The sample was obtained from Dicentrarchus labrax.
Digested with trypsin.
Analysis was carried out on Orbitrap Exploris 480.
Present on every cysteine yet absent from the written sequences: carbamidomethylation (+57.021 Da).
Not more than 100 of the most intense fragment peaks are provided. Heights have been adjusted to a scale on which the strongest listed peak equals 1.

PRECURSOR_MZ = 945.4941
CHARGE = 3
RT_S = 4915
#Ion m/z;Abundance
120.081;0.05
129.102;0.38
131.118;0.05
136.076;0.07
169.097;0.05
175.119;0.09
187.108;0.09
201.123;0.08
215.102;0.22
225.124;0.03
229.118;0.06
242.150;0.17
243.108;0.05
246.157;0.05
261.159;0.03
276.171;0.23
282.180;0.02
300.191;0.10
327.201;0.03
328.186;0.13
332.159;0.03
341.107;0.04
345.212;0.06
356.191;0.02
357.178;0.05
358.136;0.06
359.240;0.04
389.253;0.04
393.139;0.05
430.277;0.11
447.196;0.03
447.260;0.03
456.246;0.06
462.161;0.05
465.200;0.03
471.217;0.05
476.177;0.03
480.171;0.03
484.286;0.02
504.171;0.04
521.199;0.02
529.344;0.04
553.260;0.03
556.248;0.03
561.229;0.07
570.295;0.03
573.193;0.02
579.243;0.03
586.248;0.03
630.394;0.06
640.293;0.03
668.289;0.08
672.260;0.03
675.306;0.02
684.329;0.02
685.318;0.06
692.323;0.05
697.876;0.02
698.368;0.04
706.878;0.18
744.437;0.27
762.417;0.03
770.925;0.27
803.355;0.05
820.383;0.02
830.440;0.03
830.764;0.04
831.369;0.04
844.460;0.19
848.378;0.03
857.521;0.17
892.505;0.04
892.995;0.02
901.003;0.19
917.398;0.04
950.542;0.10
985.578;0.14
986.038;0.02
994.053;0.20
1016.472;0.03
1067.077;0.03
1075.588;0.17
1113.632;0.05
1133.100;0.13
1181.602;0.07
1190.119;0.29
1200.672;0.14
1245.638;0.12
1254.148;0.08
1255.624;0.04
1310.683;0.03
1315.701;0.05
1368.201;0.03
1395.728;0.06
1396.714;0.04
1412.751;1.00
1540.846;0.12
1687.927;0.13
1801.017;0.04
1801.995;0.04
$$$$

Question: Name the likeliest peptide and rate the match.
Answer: VDLQNDYSVIFKPDSQQINTVALAR (confident)

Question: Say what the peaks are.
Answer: immonium F (120.081); immonium Y (136.076); y(1) (175.119); a(2) (187.108); internal TV (201.123); b(2) (215.102); internal DL (229.118); internal LQ (242.150); internal QN (243.108); y(2) (246.157); internal IF (261.159); internal FK (276.171); a(3) (300.191); b(3) (328.186); internal LQN (356.191); internal DLQ (357.178); internal QND (358.136); y(3) (359.240); internal IFK (389.253); internal NDY (393.139); y(4) (430.277); internal SVIF (447.260); b(4) (456.246); internal DYSV (465.200); internal DLQN (471.217); internal NDYS (480.171); y(9)-18(2+) (484.286); internal QNDY (521.199); y(5) (529.344); b(5)-17 (553.260); b(5) (570.295); y(6) (630.394); b(6)-17 (668.289); b(6) (685.318); y(13)-18(2+) (697.876); y(13)-17(2+) (698.368); y(13)(2+) (706.878); y(7) (744.437); y(14)-17(2+) (762.417); y(14)(2+) (770.925); a(7) (820.383); y(15)(2+) (844.460); b(7) (848.378); y(8) (857.521); y(16)(2+) (901.003); b(8)-18 (917.398); y(17)(2+) (950.542); y(9) (985.578); y(18)(2+) (994.053); b(9)-18 (1016.472); y(19)-17(2+) (1067.077); y(19)(2+) (1075.588); y(10) (1113.632); y(20)(2+) (1133.100); y(21)-17(2+) (1181.602); y(21)(2+) (1190.119); y(11) (1200.672); y(22)-17(2+) (1245.638); y(22)(2+) (1254.148); y(23)(2+) (1310.683); y(12) (1315.701); y(24)(2+) (1368.201); y(13)-17 (1395.728); y(13) (1412.751); y(14) (1540.846); y(15) (1687.927)

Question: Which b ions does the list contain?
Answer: b2, b3, b4, b5, b6 and b7.

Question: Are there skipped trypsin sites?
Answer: None were missed.

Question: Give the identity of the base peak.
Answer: You are looking at y(13) at m/z 1412.751, which corresponds to the last 13 residues (PDSQQINTVALAR), charge 1+.

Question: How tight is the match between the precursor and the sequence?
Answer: We calculate m/z 945.4943, so the error is -0.2 ppm.